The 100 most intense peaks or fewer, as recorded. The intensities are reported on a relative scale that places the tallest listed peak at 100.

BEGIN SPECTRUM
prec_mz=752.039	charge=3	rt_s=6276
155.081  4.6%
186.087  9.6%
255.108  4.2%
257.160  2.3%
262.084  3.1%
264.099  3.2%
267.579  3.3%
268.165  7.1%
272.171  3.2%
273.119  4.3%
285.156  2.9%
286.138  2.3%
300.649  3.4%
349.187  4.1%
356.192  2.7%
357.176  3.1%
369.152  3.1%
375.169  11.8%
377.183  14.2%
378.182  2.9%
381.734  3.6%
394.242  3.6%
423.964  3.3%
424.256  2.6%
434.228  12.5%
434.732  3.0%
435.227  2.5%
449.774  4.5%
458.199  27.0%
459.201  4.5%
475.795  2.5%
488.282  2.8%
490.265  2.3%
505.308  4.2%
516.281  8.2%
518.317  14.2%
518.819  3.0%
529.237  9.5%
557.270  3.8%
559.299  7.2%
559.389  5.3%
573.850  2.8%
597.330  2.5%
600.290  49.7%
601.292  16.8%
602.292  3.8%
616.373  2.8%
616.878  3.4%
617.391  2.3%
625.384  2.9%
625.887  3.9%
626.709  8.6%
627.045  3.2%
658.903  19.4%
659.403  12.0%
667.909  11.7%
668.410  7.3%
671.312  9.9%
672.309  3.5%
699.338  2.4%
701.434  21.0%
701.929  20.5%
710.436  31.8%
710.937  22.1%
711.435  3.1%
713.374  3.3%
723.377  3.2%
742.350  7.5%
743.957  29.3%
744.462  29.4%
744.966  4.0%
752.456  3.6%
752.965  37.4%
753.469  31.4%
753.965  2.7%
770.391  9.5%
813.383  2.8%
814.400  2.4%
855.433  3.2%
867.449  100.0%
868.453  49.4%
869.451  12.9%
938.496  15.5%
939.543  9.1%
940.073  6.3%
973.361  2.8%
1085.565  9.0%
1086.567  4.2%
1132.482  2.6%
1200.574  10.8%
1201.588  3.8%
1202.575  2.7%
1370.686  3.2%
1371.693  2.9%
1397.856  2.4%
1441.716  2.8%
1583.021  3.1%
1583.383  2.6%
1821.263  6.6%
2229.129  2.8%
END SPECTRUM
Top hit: [Carbamyl]-AASNAAAAAAAGLDFAPGLPC[Carbamidomethyl]APR
Assignment confidence: secure, 99%
Other candidates: none found
PTMs: carbamylation on the N-terminus and carbamidomethylation on C21 | Chemical formula: C96H152N30O31S | Monoisotopic mass: 2253.0960 Da | Matched intensity: 48% | Source protein: Homeobox protein unc-4 homolog (UNCX, A6NJT0) | Location: 347-370 | Species: Homo sapiens
Ions assigned:
PG internal	155.081
b2	186.087
b3-H2O	255.108
PGL internal	268.165
y2	272.171
b3	273.119
AAAA internal	285.156
GLD internal	286.138
y5++	300.649
AGLD internal	357.176
b4-H2O	369.152
y7-NH3++	377.183
y8++	434.228
y8++ 13C	434.732
b5	458.199
b5 13C	459.201
b6	529.237
y5	600.290
y5 13C	601.292
y5 13C2	602.292
b8	671.312
y6	713.374
b9	742.350
y7	770.391
b10	813.383
y8	867.449
y8 13C	868.453
y8 13C2	869.451
y9	938.496
y10	1085.565
y10 13C	1086.567
y11	1200.574
y11 13C	1201.588
y13	1370.686
y13 13C	1371.693
y14	1441.716

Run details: Sample source (organism): Homo sapiens. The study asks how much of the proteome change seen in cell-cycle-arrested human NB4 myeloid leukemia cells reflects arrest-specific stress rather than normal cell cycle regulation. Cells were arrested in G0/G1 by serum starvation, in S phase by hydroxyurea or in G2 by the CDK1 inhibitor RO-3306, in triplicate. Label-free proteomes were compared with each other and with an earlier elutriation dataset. Sample details: strain: NB4; material: cells; medium: RPMI-1640; method: label-free nanoLC-MS/MS, Q Exactive, Top10 HCD. The digestion used trypsin. Peptide fragmentation: HCD.